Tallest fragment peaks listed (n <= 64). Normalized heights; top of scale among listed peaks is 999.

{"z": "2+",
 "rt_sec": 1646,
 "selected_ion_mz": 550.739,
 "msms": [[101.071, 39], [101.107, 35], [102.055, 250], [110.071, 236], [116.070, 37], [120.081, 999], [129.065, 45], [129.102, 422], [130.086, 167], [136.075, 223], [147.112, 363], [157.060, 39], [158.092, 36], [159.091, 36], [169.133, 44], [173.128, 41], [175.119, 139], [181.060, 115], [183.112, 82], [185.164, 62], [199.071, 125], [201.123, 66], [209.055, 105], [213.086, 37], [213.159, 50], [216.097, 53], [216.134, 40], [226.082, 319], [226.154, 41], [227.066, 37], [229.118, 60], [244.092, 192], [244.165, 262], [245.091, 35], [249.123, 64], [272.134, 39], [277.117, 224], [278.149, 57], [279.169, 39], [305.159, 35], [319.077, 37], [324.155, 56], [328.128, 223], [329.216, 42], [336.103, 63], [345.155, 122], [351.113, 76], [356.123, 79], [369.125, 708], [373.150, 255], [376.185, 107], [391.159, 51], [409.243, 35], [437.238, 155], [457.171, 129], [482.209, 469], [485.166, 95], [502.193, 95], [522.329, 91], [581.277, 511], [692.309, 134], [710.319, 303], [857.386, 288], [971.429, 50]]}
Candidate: ENFEVLC[Cysteinyl]K
Match confidence: very likely
Formula: C46H73N11O16S2
Explained intensity: 68%
Cleavages seen: 7 of 7
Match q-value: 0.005
Measured neutral mass: 1099.463 Da
Residues whose order the peaks leave open: none
Peak identities: 120.081 [imm. F], 369.125 [y2], 581.277 [y4], 482.209 [y3], 129.102 [y1-H2O], 147.112 [y1], 226.082 [b2-H2O], 710.319 [y5], 857.386 [y6], 373.150 [b3-H2O], 102.055 [a1], 277.117 [FE internal], 244.092 [b2], 130.086 [y1-NH3], 692.309 [y5-H2O], 376.185 [FEV internal], 502.193 [b4-H2O], 351.113 [y2-H2O], 201.123 [EV-CO internal], 249.123 [FE-CO internal], 336.103 [LC[Cysteinyl] internal], 185.164 [VL-CO internal], 229.118 [EV internal], 216.097 [a2], 391.159 [b3], 971.429 [y7], 213.159 [VL internal], 227.066 [b2-NH3], 101.107 [imm. K]

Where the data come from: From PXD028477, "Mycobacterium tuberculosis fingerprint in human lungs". The study's record names Homo sapiens and Mycobacterium tuberculosis H37Rv. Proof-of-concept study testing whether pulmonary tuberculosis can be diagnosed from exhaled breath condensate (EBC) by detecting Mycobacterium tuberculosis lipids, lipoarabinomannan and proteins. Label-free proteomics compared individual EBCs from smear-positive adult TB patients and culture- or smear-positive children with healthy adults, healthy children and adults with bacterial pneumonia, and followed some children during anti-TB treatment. The peptides result from digestion with trypsin. Source instrument: Q Exactive HF-X.